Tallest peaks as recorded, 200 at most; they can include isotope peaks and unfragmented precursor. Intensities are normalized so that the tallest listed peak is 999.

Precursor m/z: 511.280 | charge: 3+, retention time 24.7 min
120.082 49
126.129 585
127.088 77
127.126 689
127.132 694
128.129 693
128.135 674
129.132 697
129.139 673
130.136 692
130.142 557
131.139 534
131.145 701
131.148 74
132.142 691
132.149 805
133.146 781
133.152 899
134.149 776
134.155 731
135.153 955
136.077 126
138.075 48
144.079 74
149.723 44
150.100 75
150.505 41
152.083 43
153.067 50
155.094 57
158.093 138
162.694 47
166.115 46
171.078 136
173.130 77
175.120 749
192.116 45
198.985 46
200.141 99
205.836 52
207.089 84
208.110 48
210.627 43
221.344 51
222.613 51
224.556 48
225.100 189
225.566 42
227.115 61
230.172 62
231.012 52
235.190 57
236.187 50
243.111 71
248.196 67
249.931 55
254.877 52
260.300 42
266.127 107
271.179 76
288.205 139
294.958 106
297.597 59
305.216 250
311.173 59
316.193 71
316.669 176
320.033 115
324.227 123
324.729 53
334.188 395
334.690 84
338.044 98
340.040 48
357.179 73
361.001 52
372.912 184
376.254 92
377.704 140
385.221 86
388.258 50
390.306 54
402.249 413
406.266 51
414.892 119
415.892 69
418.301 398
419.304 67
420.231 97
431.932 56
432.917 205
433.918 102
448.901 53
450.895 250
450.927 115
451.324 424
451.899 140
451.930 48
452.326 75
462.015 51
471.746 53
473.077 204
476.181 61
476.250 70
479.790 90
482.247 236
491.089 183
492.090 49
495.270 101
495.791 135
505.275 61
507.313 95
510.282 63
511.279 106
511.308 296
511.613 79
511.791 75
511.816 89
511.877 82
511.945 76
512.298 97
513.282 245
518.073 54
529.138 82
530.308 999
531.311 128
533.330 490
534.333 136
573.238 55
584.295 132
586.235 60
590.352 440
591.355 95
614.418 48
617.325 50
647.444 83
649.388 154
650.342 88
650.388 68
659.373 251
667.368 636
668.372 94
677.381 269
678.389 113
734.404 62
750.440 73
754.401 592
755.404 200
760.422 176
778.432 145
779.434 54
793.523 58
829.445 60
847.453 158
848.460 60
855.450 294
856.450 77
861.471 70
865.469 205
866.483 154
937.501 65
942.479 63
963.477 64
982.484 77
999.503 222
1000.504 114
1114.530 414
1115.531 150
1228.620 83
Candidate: [+304.2071]-LDGSTSHQNLR
Posterior probability: 0.99
Could also be: nothing close
Matched intensity: 74%
Bonds covered: 10 of 10
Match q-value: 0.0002
Protein's organism: Mus musculus
Neutral mass: 1530.818 Da
Peaks accounted for: 126.13 reporter, 127.13 reporter, 127.13 reporter, 128.13 reporter, 128.14 reporter, 129.13 reporter, 129.14 reporter, 130.14 reporter, 130.14 reporter, 131.14 reporter, 131.15 reporter, 131.15 reporter, 132.14 reporter, 132.15 reporter, 133.15 reporter, 133.15 reporter, 134.15 reporter, 134.16 reporter, 135.15 reporter, 158.09 y1-17, 175.12 y1, 207.09 int SH-18, 225.10 int SH, 243.11 int QN, 266.13 int HQ, 271.18 y2-17, 288.21 y2, 305.22 intact tag, 334.19 y5(2+), 334.69 y5(2+) 13C, 377.70 y6(2+), 385.22 y3-17, 390.31 a1, 402.25 y3, 418.30 b1, 419.30 b1 13C, 471.75 y8(2+), 505.28 precursor-18(3+), 511.28 precursor(3+), 511.61 precursor(3+) 13C, 512.30 y4-18, 513.28 y4-17, 530.31 y4, 531.31 y4 13C, 533.33 b2, 534.33 b2 13C, 590.35 b3, 591.36 b3 13C, 649.39 a4, 650.34 y5-17, 650.39 a4 13C, 659.37 b4-18, 667.37 y5, 668.37 y5 13C, 677.38 b4, 678.39 b4 13C, 750.44 a5, 754.40 y6, 755.40 y6 13C, 760.42 b5-18, 778.43 b5, 779.43 b5 13C, 847.45 b6-18, 848.46 b6-18 13C, 855.45 y7, 856.45 y7 13C, 865.47 b6, 942.48 y8, 982.48 y9-17, 999.50 y9, 1000.50 y9 13C, 1114.53 y10, 1115.53 y10 13C

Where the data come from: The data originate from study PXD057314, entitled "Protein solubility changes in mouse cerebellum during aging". Organism: Mus musculus. Sample details: run type: fraction series; material: cerebellum; fraction: 54. Proteins were proteolysed with trypsin. MS instrument: Orbitrap Exploris 480 | fragmentation: HCD.